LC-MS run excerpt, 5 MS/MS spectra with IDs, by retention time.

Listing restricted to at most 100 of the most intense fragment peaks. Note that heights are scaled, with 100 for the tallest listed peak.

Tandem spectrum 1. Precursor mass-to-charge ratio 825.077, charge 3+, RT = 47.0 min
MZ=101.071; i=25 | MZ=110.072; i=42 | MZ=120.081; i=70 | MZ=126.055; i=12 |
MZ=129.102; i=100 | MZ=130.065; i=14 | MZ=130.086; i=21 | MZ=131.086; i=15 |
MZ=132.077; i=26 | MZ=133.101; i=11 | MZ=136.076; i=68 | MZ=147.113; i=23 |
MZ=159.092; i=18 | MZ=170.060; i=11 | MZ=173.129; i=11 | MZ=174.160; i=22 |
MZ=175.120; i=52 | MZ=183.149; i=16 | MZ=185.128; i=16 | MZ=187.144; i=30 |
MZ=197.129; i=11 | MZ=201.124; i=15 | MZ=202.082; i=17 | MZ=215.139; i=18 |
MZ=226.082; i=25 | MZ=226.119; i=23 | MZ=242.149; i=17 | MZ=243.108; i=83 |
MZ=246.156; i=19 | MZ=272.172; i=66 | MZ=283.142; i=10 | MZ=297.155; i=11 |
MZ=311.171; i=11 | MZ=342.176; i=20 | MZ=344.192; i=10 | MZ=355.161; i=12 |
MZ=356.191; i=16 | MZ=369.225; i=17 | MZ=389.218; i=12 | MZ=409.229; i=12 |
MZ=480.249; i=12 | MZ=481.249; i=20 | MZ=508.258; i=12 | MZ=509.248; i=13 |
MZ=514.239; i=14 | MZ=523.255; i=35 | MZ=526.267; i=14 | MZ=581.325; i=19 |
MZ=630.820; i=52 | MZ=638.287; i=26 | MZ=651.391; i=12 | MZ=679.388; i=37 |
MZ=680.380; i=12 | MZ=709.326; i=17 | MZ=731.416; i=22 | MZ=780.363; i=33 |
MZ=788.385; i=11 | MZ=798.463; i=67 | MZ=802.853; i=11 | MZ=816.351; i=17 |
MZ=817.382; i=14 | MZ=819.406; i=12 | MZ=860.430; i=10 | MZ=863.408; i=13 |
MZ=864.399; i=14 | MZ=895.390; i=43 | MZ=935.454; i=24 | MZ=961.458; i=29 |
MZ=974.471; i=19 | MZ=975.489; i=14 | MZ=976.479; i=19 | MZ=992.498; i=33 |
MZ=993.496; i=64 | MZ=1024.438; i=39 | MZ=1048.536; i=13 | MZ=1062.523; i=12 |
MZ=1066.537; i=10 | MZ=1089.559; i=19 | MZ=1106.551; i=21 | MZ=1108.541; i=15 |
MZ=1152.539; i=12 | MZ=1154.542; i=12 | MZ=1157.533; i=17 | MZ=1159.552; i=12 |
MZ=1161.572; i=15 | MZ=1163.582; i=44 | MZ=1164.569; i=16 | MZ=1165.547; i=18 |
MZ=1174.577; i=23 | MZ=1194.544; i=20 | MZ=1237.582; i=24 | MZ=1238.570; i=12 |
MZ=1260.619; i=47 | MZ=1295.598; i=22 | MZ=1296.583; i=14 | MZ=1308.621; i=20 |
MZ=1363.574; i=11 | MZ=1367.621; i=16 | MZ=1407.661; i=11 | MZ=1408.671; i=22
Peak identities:
* 175.120 = y1 +R
* 246.156 = y2 +A
* 523.255 = y4 +NY
* 638.287 = y5 +N(deam)
* 709.326 = y6 +A
* 355.161 = y6++
* 780.363 = y7 +A
* 895.390 = y8 +D
* 1024.438 = y9 +E
* 1152.539 = y10 +K
* 1367.621 = y12 +TN
* 974.471 = y17++
* 242.149 = b2 +QL
* 389.218 = b3 +F
* 526.267 = b4 +H
* 788.385 = y14-H2O++
* 1164.569 = y20-NH3++
* 508.258 = b4-H2O
* 509.248 = b4-NH3
* 863.408 = b7-NH3
* 975.489 = b8-H2O
* 976.479 = b8-NH3
* 1089.559 = b9-NH3
* 101.071 = a1
* 819.406 = prec-NH3+++
* 344.192 = internal TNK
* 581.325 = internal PEQLI
* 110.072 = imm. H
* 120.081 = imm. F
* 136.076 = imm. Y
Proposed peptides:
* QLFHPEQLITNKEDAAN(deam)NYAR [very high]
Elemental formula: C108H165N31O36; Calculated mass: 2472.2034 Da; Intensity explained: 32%; Bond coverage: 13 of 20; Order taken from the database: Q1-L2, P5-I9, T10-N11, N18-Y19

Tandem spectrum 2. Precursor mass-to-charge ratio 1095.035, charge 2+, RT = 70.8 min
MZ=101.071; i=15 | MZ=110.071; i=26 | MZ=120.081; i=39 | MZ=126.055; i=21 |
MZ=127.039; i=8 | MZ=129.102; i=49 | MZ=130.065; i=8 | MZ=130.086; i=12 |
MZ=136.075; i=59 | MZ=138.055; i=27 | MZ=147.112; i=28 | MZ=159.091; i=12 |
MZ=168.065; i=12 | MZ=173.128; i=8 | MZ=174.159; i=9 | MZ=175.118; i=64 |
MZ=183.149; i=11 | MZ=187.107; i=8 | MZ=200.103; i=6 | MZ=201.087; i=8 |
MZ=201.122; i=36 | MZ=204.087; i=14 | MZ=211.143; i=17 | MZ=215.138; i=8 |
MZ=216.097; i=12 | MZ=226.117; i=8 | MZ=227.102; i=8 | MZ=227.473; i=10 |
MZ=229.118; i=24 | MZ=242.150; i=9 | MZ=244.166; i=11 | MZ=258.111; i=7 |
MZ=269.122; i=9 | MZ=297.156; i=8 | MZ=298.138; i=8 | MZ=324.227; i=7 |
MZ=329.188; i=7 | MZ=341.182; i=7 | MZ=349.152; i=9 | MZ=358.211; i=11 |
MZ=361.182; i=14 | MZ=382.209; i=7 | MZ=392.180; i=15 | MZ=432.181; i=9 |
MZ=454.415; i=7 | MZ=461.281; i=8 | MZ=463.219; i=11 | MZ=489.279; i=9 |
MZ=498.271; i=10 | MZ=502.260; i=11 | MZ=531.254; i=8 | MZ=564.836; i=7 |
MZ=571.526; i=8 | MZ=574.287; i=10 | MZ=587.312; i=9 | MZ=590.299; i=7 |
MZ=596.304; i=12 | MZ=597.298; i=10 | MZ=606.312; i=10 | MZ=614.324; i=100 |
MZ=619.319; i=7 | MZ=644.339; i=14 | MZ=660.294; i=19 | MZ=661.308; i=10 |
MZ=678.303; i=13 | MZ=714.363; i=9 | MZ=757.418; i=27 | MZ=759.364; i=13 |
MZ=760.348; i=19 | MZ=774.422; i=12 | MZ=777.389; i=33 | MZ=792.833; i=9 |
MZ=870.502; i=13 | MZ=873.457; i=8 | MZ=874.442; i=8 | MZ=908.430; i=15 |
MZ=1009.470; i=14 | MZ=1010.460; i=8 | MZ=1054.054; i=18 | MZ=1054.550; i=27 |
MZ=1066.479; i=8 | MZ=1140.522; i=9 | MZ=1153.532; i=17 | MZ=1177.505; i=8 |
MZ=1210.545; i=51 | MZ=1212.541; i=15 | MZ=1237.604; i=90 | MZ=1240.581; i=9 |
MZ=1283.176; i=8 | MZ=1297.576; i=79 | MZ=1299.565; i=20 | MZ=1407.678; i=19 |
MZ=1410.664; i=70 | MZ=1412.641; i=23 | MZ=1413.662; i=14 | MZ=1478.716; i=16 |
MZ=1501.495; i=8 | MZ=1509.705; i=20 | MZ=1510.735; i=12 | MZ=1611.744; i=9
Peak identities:
* 175.118 = y1 +R
* 614.324 = y6
* 908.430 = y8 +M(ox)F
* 1009.470 = y9 +T
* 1153.532 = y11 +GS
* 1210.545 = y12 +G
* 1297.576 = y13 +S
* 1410.664 = y14 +L
* 229.118 = b2 +DL
* 392.180 = b3 +Y
* 463.219 = b4 +A
* 678.303 = b6 +NT
* 777.389 = b7 +V
* 596.304 = y6-H2O
* 597.298 = y6-NH3
* 660.294 = b6-H2O
* 759.364 = b7-H2O
* 760.348 = b7-NH3
* 201.122 = a2
* 216.097 = internal NT
* 349.152 = internal YAN
* 120.081 = imm. F
* 136.075 = imm. Y
Proposed peptides:
* DLYANTVLSGGSTM(ox)FPGLGDR with an M+2 precursor [high]
Elemental formula: C94H147N25O33S; Calculated mass: 2186.0314 Da; Intensity explained: 42%; Bond coverage: 12 of 20; Order taken from the database: D1-L2, N5-T6, G11-S12, M14-F15, P16-D20

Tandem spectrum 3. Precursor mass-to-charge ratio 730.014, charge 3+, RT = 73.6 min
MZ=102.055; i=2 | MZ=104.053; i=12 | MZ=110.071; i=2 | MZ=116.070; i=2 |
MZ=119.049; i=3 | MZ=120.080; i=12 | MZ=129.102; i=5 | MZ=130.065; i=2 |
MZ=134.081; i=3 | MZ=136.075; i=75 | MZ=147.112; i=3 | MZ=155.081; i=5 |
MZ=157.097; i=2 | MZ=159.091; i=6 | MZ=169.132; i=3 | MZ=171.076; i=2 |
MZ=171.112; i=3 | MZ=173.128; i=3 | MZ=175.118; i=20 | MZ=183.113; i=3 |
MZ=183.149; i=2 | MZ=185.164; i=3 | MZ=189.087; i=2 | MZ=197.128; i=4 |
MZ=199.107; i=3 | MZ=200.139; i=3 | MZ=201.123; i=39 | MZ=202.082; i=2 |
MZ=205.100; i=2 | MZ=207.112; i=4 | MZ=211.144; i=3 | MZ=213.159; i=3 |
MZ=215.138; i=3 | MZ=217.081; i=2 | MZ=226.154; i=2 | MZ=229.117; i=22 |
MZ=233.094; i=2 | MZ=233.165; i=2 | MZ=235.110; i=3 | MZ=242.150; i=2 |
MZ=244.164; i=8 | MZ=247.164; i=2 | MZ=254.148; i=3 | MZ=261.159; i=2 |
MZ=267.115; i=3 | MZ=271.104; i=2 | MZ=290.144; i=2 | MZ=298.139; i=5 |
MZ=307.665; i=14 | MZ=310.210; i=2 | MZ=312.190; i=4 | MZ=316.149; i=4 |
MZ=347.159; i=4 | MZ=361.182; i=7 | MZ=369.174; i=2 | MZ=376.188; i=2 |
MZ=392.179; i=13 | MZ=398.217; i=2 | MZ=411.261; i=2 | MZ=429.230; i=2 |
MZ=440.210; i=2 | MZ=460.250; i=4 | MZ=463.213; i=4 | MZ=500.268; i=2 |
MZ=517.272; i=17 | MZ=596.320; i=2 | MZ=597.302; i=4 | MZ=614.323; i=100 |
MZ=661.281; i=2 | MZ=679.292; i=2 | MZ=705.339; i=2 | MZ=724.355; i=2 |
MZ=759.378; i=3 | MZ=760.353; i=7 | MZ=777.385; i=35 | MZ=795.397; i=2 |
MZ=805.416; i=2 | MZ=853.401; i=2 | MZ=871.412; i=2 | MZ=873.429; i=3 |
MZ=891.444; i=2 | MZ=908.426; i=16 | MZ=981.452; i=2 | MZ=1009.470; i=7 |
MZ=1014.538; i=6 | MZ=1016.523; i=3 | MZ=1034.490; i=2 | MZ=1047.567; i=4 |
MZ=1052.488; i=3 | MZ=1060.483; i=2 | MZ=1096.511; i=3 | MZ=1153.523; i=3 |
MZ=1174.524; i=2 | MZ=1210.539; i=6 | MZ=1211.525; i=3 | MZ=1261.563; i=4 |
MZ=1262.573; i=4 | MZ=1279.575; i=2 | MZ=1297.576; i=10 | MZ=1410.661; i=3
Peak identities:
* 175.118 = y1 +R
* 290.144 = y2 +D
* 460.250 = y4 +LG
* 517.272 = y5 +G
* 614.323 = y6 +P
* 307.665 = y6++
* 908.426 = y8 +M(ox)F
* 1009.470 = y9 +T
* 1096.511 = y10 +S
* 1153.523 = y11 +G
* 1210.539 = y12 +G
* 1297.576 = y13 +S
* 1410.661 = y14 +L
* 229.117 = b2 +DL
* 392.179 = b3 +Y
* 463.213 = b4 +A
* 679.292 = b6 +N(deam)T
* 891.444 = b8 +VL
* 596.320 = y6-H2O
* 597.302 = y6-NH3
* 1279.575 = y13-H2O
* 661.281 = b6-H2O
* 760.353 = b7-H2O
* 873.429 = b8-H2O
* 1262.573 = b13-H2O
* 201.123 = a2
* 155.081 = internal PG
* 171.076 = internal ST-H2O
* 171.112 = internal GL
* 185.164 = internal VL-CO
* 189.087 = internal ST
* 202.082 = internal SGG
* 213.159 = internal VL
* 217.081 = internal N(deam)T
* 298.139 = internal N(deam)TV-H2O
* 316.149 = internal N(deam)TV
* 429.230 = internal N(deam)TVL
* 440.210 = internal PGLGD
* 104.053 = imm. M
* 120.080 = imm. F
* 136.075 = imm. Y
Proposed peptides:
* DLYAN(deam)TVLSGGSTM(ox)FPGLGDR [very high]
Elemental formula: C94H146N24O34S; Calculated mass: 2187.0154 Da; Intensity explained: 69%; Bond coverage: 16 of 20; Order taken from the database: D1-L2, N5-T6, M14-F15, L18-G19

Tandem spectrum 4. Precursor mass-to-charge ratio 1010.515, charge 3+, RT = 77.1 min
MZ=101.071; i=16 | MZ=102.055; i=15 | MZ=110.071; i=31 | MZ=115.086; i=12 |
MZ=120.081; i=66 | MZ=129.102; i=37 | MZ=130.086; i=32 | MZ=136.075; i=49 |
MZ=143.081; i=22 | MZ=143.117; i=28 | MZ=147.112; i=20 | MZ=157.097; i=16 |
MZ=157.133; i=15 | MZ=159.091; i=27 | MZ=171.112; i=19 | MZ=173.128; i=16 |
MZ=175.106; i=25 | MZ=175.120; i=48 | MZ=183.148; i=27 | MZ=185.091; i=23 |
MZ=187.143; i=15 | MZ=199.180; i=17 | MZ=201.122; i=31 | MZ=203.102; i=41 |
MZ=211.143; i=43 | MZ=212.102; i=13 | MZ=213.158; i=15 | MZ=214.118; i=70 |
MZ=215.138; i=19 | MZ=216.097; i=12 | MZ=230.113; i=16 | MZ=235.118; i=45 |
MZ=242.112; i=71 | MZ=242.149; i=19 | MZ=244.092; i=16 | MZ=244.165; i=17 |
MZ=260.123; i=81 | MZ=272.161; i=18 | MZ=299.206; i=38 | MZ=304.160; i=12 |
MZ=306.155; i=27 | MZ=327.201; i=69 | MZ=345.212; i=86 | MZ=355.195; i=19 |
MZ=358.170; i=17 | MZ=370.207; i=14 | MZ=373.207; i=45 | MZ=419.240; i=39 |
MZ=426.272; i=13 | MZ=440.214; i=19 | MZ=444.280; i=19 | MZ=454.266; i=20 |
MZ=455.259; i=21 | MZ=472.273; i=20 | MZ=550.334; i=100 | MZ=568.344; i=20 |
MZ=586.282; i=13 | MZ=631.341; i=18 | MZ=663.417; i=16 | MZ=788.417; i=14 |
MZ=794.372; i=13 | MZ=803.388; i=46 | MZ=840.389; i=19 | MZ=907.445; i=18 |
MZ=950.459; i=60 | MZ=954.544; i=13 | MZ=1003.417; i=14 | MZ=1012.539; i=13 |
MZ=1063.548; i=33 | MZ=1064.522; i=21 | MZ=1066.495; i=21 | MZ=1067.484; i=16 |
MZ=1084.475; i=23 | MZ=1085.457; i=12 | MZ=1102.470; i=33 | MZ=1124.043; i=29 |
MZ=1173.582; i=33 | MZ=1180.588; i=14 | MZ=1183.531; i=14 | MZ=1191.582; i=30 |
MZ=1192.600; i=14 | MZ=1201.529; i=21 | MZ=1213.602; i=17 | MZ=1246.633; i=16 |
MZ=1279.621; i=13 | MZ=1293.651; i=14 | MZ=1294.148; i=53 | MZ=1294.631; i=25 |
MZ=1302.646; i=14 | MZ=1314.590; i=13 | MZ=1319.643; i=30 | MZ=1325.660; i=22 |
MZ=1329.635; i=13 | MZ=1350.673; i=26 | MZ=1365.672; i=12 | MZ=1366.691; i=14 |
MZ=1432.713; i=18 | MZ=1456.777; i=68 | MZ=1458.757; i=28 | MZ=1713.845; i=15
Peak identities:
* 550.334 = y5
* 663.417 = y6 +L
* 954.544 = y9 +GYA
* 1246.633 = y11 +YE
* 1456.777 = y13 +PI
* 1279.621 = y24++
* 203.102 = b2 +TT
* 260.123 = b3 +G
* 373.207 = b4 +I
* 472.273 = b5 +V
* 185.091 = b2-H2O
* 242.112 = b3-H2O
* 355.195 = b4-H2O
* 454.266 = b5-H2O
* 803.388 = b8-H2O
* 175.106 = a2
* 345.212 = a4
* 444.280 = a5
* 272.161 = internal TGI
* 306.155 = internal PHA
* 419.240 = internal ALPH
* 102.055 = imm. E
* 110.071 = imm. H
* 120.081 = imm. F
* 136.075 = imm. Y
Proposed peptides:
* TTGIVFDSGDGVSHTVPIYEGYALPHAIL [high]
Elemental formula: C139H209N33O43; Calculated mass: 3028.5182 Da; Intensity explained: 36%; Bond coverage: 9 of 28; Termini: one end was not made by the enzyme; Order taken from the database: F6-V16, P17-I18, Y19-E20, G21-A23, P25-L29

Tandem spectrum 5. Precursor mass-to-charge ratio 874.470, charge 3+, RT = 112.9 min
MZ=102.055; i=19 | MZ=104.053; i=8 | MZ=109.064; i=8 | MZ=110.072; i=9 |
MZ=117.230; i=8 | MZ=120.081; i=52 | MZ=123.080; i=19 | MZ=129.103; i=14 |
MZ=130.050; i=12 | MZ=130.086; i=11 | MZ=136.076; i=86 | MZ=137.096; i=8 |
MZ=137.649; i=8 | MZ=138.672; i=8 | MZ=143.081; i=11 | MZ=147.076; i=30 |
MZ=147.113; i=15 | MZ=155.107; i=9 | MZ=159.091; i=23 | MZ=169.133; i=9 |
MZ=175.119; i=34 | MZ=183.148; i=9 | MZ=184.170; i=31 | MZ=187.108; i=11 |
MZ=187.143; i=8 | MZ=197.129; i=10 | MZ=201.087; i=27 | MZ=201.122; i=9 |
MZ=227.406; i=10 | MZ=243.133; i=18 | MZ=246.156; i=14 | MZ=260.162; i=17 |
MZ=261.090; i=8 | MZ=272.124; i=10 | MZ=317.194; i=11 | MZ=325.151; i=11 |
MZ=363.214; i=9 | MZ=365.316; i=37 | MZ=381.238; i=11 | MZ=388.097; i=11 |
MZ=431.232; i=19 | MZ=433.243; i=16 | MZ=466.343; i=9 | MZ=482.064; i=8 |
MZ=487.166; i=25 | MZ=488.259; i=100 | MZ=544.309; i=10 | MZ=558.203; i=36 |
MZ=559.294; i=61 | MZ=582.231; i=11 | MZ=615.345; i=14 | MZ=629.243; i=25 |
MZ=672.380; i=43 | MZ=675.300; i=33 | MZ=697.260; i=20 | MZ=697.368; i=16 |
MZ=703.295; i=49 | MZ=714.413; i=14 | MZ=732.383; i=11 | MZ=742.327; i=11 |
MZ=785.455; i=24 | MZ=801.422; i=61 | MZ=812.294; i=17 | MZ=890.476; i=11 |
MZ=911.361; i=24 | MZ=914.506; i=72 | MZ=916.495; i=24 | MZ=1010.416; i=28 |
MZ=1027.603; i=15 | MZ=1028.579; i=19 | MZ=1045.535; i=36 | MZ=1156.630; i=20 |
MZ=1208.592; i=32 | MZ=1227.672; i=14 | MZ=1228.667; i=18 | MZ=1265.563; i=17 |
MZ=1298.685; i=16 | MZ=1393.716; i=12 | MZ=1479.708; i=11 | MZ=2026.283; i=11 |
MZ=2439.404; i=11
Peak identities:
* 175.119 = y1 +R
* 246.156 = y2 +A
* 317.194 = y3 +A
* 488.259 = y5 +GN
* 559.294 = y6 +A
* 672.380 = y7 +L
* 801.422 = y8 +E
* 914.506 = y9 +L
* 431.232 = b4
* 544.309 = b5 +L
* 615.345 = b6 +A
* 785.455 = b8 +AV
* 272.124 = internal AAE
* 102.055 = imm. E
* 104.053 = imm. M
* 136.076 = imm. Y
Proposed peptides:
* APVYLAAVM(ox)EYLAAEVLELAGNAAR [high]
Elemental formula: C118H189N29O36S; Calculated mass: 2620.3571 Da; Intensity explained: 35%; Bond coverage: 12 of 24; Termini: one end was not made by the enzyme; Order taken from the database: A1-Y4, A7-V8, M9-V16, G21-N22

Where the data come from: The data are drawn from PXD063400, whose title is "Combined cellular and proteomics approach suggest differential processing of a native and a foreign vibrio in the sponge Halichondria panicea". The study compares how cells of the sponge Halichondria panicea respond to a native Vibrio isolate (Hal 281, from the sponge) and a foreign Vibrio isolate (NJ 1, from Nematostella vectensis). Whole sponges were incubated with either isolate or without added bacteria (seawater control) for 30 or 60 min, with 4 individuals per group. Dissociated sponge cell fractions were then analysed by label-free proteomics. The proteins underwent trypsin digestion. Instrument and fragmentation method: Q Exactive Plus, HCD.